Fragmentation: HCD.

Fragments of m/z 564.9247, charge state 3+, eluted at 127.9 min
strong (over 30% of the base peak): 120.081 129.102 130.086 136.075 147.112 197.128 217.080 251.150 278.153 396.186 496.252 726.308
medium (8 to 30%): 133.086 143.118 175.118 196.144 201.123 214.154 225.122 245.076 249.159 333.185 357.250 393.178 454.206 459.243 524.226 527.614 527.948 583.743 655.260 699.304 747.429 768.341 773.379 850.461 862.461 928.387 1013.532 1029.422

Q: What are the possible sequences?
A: QLGDLHTC[Carbamidomethyl]LMMDMK
Assignment confidence: almost certain

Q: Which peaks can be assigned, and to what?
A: y1 = 147.11, y2 = 278.15, y3 = 393.18, y5 = 655.26, y6 = 768.34, y8 = 1029.42, y9^2 = 583.74, y12^2 = 726.31, y1-18 = 129.10, y1-17 = 130.09, b2-17 = 225.12, b4-18 = 396.19, b8-18^2 = 454.21, b12-18^2 = 699.30, a2 = 214.15, LH internal = 251.15

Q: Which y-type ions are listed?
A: y1, y2, y3, y5, y6, y8, y9 and y12.